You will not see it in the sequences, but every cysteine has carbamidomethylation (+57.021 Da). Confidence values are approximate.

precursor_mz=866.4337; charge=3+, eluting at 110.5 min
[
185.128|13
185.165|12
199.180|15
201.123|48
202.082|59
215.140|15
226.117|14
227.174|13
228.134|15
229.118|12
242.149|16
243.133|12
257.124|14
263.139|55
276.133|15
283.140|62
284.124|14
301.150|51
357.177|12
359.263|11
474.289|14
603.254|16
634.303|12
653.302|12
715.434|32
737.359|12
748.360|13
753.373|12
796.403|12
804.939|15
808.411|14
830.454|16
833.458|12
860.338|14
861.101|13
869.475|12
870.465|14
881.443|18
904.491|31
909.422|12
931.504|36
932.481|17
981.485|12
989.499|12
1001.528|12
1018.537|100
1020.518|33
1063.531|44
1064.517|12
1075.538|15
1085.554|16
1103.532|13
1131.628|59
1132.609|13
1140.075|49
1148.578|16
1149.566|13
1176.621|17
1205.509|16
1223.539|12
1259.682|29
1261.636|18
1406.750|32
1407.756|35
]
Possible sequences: {"NSVQ(+0.98)QFYSHVFQISTDLQDLVK": "40%", "NSVQQ(+0.98)FYSHVFQISTDLQDLVK": "35%", "NSVQQFYSHVFQISTDLQDLVK picked at isotope +1": "25%"}
Source protein: EMILIN-2 (EMILIN2, Q9BXX0)
Position in protein: 760-781
Assignments for the leading candidate: 1018.537 is y9, 283.140 is b3-H2O, 202.082 is b2, 1131.628 is y10, 301.150 is b3, 1140.075 is y19-H2O++, 201.123 is int(IS), 931.504 is y8, 1407.756 is y12 13C, 1020.518 is y17++, 1406.750 is y12, 715.434 is y6, 1259.682 is y11, 830.454 is y7, 242.149 is int(QI), 1075.538 is y18-H2O++, 276.133 is int(QF), 284.124 is b3-NH3, 474.289 is y4, 357.177 is int(VQ(+0.98)Q), 229.118 is int(VQ(+0.98)), 1001.528 is y9-NH3, 359.263 is y3

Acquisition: The sample material stems from Homo sapiens. Sample conditions: material: lung tissue; clinical group: adjacent non-malignant lung tissue; method: nanoLC-MS/MS, Q Exactive Plus, data-dependent, label-free. Peptides were produced with trypsin as the protease. Fragmentation: HCD.